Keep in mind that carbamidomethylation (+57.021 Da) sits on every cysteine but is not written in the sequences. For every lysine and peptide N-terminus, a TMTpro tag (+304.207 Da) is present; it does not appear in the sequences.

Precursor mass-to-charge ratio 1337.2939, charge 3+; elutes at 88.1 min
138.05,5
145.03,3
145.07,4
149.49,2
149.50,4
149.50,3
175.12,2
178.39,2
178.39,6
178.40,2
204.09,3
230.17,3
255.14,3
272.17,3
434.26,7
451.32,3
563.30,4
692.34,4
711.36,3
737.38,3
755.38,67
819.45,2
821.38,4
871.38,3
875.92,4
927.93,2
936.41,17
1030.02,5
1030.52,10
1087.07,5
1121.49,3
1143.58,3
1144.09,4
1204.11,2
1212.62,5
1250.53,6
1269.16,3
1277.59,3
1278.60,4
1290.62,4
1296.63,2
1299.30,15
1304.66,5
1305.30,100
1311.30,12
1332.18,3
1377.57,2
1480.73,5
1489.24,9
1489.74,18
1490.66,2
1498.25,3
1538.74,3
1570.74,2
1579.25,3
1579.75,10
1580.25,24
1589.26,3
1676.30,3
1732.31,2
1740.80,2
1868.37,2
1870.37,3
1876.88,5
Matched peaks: y7 = 755.38, b25-H3PO4 2+ M+2 = 1580.25, b5 = 936.41, b25-H3PO4 2+ M+1 = 1579.75, y18 2+ M+1 = 1030.52, b1 = 434.26, b8 = 1250.53, y18 2+ = 1030.02, b3 = 692.34, y20 2+ M+1 = 1144.09, b2 = 563.30, y11 M+1 = 1278.60, b4 = 821.38, y11 = 1277.59, y2-NH3 = 255.14, y2 = 272.17, y7-H2O = 737.38, b25-H3PO4 2+ = 1579.25, b7 = 1121.49, y20 2+ = 1143.58, y1 = 175.12
Likeliest peptide: EEEEDGQEGS(ph)IHNLPLVTSQRPFYDGPMPTPR
Estimated probability: 90%
Modified residues: phosphorylation on S10
Chemical formula: C164[13C]7H263N44[15N]2O61PS
Error: +1.8 ppm
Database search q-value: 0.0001
Protein's organism: Homo sapiens
Residues whose order the peaks leave open: G6-Q7, G9-H12, N13-L14, P15-R21, P22-D25, G26-T30

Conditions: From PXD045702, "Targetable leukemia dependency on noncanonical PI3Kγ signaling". The origin of the sample is Homo sapiens. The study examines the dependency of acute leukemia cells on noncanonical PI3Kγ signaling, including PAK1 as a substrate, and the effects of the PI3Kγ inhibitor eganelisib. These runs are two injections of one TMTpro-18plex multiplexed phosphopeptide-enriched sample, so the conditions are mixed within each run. Proteins were subjected to digestion with trypsin. Spectra were acquired by HCD fragmentation; the instrument was Orbitrap Fusion Lumos.